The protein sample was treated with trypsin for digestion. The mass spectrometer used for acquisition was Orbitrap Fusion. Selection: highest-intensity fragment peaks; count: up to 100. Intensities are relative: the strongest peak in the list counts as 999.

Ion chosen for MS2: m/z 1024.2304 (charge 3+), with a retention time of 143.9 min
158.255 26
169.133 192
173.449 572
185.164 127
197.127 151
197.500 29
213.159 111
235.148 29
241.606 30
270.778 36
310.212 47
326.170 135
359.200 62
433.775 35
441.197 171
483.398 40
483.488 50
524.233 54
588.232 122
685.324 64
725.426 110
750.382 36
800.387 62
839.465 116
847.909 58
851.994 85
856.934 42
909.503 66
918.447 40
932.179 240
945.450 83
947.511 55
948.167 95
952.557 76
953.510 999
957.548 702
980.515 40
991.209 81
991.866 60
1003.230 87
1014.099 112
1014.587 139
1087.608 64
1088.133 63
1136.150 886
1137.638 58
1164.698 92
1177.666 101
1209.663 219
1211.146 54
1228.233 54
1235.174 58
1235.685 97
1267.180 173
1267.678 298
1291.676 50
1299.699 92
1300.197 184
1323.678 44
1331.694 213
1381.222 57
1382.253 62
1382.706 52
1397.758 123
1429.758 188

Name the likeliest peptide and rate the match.
VLPVEDM(+15.99)PFLPNGRPLDIVLNPLGVPSR
Assignment confidence: very strong
Lower-ranked matches: nothing close

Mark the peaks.
- 359.200: y3
- 725.426: y7
- 839.465: y8
- 952.557: y9
- 1164.698: y11
- 851.994: y16^2
- 957.548: y18^2
- 1014.099: y19^2
- 1087.608: y20^2
- 1136.150: y21^2
- 1209.663: y22^2
- 1267.180: y23^2
- 1331.694: y24^2
- 1381.222: y25^2
- 1429.758: y26^2
- 953.510: y26^3
- 991.209: y27^3
- 213.159: b2
- 310.212: b3
- 800.387: b7
- 1177.666: y22-CH4SO^2
- 1235.174: y23-CH4SO^2
- 1299.699: y24-CH4SO^2
- 1397.758: y26-CH4SO^2
- 185.164: a2
- 169.133: internal PV-CO
- 197.127: internal PV
- 326.170: internal PVE
- 441.197: internal PVED
- 588.232: internal PVEDM(+15.99)
- 1235.685: y23-CH4SO^2 13C
- 1267.678: y23^2 13C
- 1300.197: y24-CH4SO^2 13C